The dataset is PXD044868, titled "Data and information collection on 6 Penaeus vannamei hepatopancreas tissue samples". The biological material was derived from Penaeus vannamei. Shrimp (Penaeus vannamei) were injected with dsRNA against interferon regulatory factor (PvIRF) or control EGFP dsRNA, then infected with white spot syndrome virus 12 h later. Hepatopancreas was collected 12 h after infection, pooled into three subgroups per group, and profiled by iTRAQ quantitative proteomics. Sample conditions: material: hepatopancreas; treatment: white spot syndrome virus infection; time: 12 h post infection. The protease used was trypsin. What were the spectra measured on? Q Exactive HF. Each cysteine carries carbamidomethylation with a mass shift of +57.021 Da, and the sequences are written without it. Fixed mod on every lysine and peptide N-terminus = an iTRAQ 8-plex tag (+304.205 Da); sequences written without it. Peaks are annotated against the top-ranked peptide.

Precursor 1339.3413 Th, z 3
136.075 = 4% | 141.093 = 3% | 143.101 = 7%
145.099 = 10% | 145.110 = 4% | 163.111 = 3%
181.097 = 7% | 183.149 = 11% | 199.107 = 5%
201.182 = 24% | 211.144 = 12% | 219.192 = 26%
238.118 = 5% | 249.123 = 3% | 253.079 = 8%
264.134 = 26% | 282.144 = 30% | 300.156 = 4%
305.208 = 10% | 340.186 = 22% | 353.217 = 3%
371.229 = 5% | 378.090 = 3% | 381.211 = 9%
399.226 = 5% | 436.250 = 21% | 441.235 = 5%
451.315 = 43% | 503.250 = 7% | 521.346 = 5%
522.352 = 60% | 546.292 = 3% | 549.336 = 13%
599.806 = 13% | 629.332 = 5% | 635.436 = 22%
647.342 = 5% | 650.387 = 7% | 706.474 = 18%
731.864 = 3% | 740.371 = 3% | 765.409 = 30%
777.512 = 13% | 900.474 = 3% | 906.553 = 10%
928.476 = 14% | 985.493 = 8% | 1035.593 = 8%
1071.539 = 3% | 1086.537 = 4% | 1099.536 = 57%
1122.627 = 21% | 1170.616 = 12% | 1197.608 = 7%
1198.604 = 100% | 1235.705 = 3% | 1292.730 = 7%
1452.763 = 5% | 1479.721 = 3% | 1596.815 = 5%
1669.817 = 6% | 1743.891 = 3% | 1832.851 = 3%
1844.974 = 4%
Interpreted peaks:
y1+ 451.315
y2+ 522.352
y3+ 635.436
y4+ 706.474
y5+ 777.512
y6+ 906.553
y7+ 1035.593
y8+ 1122.627
y9+ 1235.705
y10+ 1292.730
y11+ 1452.763
y13+ 1669.817
y14+ 1832.851
y17++ 1086.537
b1+ 436.250
b2+ 549.336
b3+ 650.387
b4+ 765.409
b5+ 928.476
b6+ 985.493
b7+ 1099.536
b8+ 1198.604
b12+ 1596.815
b13+ 1743.891
b11-H2O+ 1479.721
a2+ 521.346
a5+ 900.474
a7+ 1071.539
a8+ 1170.616
internal PT-H2O 181.097
internal PL-CO 183.149
internal PT 199.107
internal PL 211.144
internal FT 249.123
internal PTT-H2O 282.144
internal PTT 300.156
internal PLE 340.186
internal GCC 378.090
internal TPLE 441.235
internal PLEY 503.250
internal PTTVF 546.292
internal PTTVFT 647.342
imm(Y) 136.075
Interpretation: MLTDYGNVPTTVFTPLEYGCCGLSEEAAIAK
Reliability: 0.99
Modifications: only the fixed ones
Chemical formula: C163[13C]14H279N41[15N]2O56S3
Bond coverage: 24 of 30
Source protein: thioredoxin-disulfide reductase (NADPH) (C7M84_005499, A0A3R7N326)
Location: 460-490
Protein's organism: Penaeus vannamei
Order taken from the database: P9-V12, P15-E17, G19-C20